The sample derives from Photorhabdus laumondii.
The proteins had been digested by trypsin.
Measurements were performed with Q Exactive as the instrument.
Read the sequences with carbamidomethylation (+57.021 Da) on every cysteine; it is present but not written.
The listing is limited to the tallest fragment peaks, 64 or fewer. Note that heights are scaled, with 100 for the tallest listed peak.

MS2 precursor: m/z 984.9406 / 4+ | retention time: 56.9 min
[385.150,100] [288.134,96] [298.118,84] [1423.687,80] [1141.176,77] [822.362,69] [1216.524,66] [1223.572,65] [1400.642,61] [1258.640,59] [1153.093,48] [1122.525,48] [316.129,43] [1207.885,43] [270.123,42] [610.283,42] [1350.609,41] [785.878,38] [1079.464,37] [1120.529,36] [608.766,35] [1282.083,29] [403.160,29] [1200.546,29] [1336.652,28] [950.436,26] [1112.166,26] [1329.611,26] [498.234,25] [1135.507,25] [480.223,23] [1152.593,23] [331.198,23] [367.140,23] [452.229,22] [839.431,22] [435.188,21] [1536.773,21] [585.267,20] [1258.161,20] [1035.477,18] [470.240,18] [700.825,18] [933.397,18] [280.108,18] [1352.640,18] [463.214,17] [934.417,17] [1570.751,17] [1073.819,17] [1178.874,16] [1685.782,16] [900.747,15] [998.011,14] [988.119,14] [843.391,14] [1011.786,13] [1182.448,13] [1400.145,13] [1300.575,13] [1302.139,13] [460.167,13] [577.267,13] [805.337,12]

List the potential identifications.
EWSLSDDAAYVHYCPNETIDGIAIHEQPDFSDNK (99%)

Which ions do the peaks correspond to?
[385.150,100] [b3-H2O] [288.134,96] [a2] [298.118,84] [b2-H2O] [1423.687,80] [?] [1141.176,77] [y30^3] [822.362,69] [y7] [1216.524,66] [y10] [1223.572,65] [?] [1400.642,61] [y12] [1258.640,59] [?] [1153.093,48] [?] [1122.525,48] [?] [316.129,43] [b2] [1207.885,43] [y32^3] [270.123,42] [?] [610.283,42] [y5] [1350.609,41] [y23^2] [785.878,38] [y14^2] [1079.464,37] [y9] [1120.529,36] [y20^2] [608.766,35] [y10^2] [1282.083,29] [y22^2] [403.160,29] [b3] [1200.546,29] [y21^2] [1336.652,28] [?] [950.436,26] [y8] [1112.166,26] [y29^3] [1329.611,26] [y11] [498.234,25] [b4-H2O] [1135.507,25] [?] [480.223,23] [?] [1152.593,23] [?] [331.198,23] [?] [367.140,23] [?] [452.229,22] [?] [839.431,22] [?] [435.188,21] [?] [1536.773,21] [?] [585.267,20] [b5-H2O] [1258.161,20] [?] [1035.477,18] [y27^3] [470.240,18] [?] [700.825,18] [y12^2] [933.397,18] [y8-NH3] [280.108,18] [?] [1352.640,18] [?] [463.214,17] [y4] [934.417,17] [?] [1570.751,17] [y14] [1073.819,17] [y28^3] [1178.874,16] [y31^3] [1685.782,16] [y15] [900.747,15] [y23^3] [998.011,14] [?] [988.119,14] [y25^3] [843.391,14] [y15^2] [1011.786,13] [y26^3] [1182.448,13] [?] [1400.145,13] [y24^2] [1300.575,13] [?] [1302.139,13] [?] [460.167,13] [?] [577.267,13] [?] [805.337,12] [y7-NH3]

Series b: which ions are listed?
b2 and b3.

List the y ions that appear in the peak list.
y4, y5, y7, y8, y9, y10, y11, y12, y14, y15, y20, y21, y22, y23, y24, y25, y26, y27, y28, y29, y30, y31 and y32.

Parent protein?
Phosphoserine aminotransferase (serC, Q7N6D6), residues 136 to 169.

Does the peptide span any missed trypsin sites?
Zero missed sites.